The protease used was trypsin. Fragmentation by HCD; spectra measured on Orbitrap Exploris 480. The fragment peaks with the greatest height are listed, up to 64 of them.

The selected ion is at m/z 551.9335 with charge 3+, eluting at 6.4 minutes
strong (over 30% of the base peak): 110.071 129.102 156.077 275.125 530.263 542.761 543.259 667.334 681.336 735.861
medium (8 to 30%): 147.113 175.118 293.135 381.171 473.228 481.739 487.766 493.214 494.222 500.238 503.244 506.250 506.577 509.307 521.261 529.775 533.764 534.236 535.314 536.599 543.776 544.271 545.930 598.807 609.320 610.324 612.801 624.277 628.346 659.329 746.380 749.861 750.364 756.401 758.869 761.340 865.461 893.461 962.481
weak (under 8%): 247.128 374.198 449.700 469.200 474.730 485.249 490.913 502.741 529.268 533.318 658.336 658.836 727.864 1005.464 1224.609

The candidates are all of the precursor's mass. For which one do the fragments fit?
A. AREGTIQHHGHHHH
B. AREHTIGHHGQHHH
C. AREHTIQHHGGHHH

Option A.

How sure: confident, 99%
Explained peaks:
110.071  imm(H)
156.077  y1+
275.125  y2-H2O+
293.135  y2+
381.171  y6++
449.700  y7++
544.271  b10++
545.930  precursor-H2O+++
610.324  b6-H2O+
612.801  b11++
624.277  y5+
628.346  b6+
681.336  b12++
749.861  b13++
750.364  b13++ 13C
756.401  b7+
761.340  y6+
865.461  a8+
893.461  b8+
1224.609  b11+